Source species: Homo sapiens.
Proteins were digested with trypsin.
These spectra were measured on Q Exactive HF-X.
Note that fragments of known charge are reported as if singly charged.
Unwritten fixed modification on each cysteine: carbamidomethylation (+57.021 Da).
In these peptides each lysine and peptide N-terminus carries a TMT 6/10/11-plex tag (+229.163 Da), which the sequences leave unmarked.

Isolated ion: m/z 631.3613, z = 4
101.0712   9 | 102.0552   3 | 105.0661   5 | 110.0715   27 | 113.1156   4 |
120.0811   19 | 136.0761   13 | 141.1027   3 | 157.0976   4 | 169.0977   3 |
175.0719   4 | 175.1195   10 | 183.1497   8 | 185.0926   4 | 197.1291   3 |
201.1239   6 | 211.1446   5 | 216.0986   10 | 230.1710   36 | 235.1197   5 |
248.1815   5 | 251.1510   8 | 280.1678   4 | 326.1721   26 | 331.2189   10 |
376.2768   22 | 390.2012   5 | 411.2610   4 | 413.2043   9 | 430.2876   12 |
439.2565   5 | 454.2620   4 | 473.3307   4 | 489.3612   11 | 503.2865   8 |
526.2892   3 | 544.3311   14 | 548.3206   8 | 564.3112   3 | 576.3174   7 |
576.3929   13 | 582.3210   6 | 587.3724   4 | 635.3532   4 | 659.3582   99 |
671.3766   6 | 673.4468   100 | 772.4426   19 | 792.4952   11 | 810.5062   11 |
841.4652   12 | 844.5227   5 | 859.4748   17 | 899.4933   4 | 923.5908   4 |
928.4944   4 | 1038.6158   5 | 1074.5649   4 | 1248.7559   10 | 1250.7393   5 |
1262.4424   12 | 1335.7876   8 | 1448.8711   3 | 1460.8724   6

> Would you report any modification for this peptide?
None to report.

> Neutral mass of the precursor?
2521.416 Da; that is (m/z − 1.00728) times 4.

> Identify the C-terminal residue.
K (lysine).

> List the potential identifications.
1. TVNDLSSQLSPLDLHPSLK 0.99

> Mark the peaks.
y1 = 376.2768, y2 = 489.3612, y3 = 576.3929, y4 = 673.4468, y5 = 810.5062, y6 = 923.5908, y7 = 1038.6158, y9 = 1248.7559, y10 = 1335.7876, y11 = 1448.8711, b1 = 331.2189, b2 = 430.2876, b3 = 544.3311, b4 = 659.3582, b5 = 772.4426, b6 = 859.4748, b8 = 1074.5649, y5-H2O = 792.4952, b6-H2O = 841.4652, b7-H2O = 928.4944, SP-CO internal = 157.0976, SS internal = 175.0719, PL-CO internal = 183.1497, SP internal = 185.0926, LS internal = 201.1239, PL internal = 211.1446, SQ internal = 216.0986, HP internal = 235.1197, LH internal = 251.1510, PLD internal = 326.1721, LSPL internal = 411.2610, SPLD internal = 413.2043, PLDL internal = 439.2565, PLDLH internal = 576.3174, imm(Q) = 101.0712, imm(H) = 110.0715, cleaved tag = 230.1710

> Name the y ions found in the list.
y1, y2, y3, y4, y5, y6, y7, y9, y10 and y11.

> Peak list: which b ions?
b1, b2, b3, b4, b5, b6 and b8.

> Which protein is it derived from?
Utrophin (UTRN, P46939), residues 2751 to 2769.